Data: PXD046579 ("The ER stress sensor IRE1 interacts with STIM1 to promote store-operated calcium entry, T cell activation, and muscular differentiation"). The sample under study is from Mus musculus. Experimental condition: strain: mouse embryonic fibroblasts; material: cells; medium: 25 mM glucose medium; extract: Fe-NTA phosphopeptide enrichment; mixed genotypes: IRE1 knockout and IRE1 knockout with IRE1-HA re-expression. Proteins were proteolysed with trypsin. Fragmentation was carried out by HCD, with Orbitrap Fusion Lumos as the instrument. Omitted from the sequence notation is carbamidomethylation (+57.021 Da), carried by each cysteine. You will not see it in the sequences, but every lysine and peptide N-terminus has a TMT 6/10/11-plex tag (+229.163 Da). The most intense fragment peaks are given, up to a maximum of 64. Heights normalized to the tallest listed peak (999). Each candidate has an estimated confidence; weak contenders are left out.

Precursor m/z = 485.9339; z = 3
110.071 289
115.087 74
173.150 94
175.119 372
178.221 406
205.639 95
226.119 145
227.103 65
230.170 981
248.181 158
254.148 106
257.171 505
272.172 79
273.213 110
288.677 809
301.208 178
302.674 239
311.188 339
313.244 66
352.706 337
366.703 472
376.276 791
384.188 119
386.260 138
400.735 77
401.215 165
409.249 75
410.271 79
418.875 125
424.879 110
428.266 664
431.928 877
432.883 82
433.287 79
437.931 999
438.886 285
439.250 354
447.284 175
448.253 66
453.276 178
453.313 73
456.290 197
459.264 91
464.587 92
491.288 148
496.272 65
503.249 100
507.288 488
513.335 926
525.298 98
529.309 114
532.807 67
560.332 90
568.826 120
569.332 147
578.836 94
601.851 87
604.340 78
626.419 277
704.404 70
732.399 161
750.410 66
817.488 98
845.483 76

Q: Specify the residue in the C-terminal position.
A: Lysine, K.

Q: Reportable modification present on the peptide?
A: Yep: phosphorylation on S3.

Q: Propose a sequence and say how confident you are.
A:
- AHS[+79.9663]PQIHK - 99%

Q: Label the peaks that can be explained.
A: 110.071 H immonium; 230.170 whole tag; 254.148 b3-H3PO4²⁺; 257.171 y2²⁺; 273.213 a1; 301.208 b1; 302.674 b4-H3PO4²⁺; 366.703 b5-H3PO4²⁺; 376.276 y1; 410.271 a2; 453.276 prec-H3PO4³⁺; 507.288 b3-H3PO4; 513.335 y2; 529.309 y7-H3PO4²⁺; 604.340 b4-H3PO4; 626.419 y3; 732.399 b5-H3PO4; 845.483 b6-H3PO4

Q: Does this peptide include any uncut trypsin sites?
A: Missed cleavages: none.

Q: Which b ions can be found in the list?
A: b1.

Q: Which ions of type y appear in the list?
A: y1, y2 and y3.

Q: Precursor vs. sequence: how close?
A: The error is -0.2 ppm relative to the theoretical m/z of 485.9340.